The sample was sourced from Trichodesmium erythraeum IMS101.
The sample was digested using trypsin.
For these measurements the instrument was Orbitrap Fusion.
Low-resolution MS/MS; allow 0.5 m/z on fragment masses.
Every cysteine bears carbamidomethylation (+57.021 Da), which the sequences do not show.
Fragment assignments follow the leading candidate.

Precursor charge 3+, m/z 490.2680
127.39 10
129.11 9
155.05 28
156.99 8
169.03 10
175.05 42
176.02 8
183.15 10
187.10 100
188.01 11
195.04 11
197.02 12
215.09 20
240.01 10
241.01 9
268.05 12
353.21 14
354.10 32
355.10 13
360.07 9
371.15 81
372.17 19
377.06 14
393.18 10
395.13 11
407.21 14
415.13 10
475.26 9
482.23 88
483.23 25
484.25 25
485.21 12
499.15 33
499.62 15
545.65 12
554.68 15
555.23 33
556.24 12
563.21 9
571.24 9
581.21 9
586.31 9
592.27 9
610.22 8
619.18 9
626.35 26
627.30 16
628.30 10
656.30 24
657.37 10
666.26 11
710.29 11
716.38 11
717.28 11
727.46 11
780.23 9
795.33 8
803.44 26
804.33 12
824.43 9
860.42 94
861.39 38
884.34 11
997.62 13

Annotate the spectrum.
175.05 [y1], 187.10 [a2], 197.02 [b2-18], 215.09 [b2], 354.10 [y3-17], 371.15 [y3], 372.17 [y3 iso1], 407.21 [b7^2], 499.15 [y9^2], 555.23 [y5], 556.24 [y5 iso1], 563.21 [y10^2], 581.21 [a5], 656.30 [y6], 657.37 [y6 iso1], 666.26 [b6], 795.33 [b7-18], 803.44 [y7], 804.33 [y7 iso1], 860.42 [y8], 861.39 [y8 iso1], 997.62 [y9]

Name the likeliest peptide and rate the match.
TLEQHGFTAIPVR - 99%

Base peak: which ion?
Ion: a2. m/z: 187.10. Corresponds to the first 2 residues (TL), charge 1+, minus CO.

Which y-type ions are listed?
y1, y3, y5, y6, y7, y8, y9 and y10.

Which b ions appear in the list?
b2, b6 and b7.

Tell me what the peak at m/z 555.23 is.
m/z 555.23 represents y5, namely the last 5 residues (AIPVR), charge 1+.